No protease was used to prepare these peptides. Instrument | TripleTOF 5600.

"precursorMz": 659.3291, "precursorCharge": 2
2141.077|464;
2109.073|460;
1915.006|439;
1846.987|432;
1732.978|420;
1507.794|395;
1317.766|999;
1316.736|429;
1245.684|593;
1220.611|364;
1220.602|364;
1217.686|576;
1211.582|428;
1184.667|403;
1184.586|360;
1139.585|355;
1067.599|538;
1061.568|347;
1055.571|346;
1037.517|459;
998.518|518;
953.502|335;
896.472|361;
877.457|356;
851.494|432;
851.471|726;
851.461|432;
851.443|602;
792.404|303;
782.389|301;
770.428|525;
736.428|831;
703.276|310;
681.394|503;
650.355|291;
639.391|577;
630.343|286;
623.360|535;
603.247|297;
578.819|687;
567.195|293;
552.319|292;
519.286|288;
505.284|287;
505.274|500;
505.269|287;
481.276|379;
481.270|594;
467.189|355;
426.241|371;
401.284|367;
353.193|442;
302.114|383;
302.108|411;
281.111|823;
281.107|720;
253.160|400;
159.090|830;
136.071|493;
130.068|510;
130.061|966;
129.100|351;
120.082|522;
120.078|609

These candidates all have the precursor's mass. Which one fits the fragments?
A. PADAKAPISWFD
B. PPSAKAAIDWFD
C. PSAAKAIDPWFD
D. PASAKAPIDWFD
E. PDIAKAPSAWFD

Option B, PPSAKAAIDWFD. The matched b and y ions number 8 for A, 13 for B, 9 for C, 10 for D and 8 for E.

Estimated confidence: confident, 99%
Matched peaks: y2 (281.111); y3 (467.189); y11 (1220.602); b4 (353.193); b5 (481.276); b6 (552.319); b7 (623.360); b8 (736.428); b9 (851.461); b9^2 (426.241); b10 (1037.517); b10^2 (519.286); b11 (1184.586); imm(F) (120.082); imm(W) (159.090)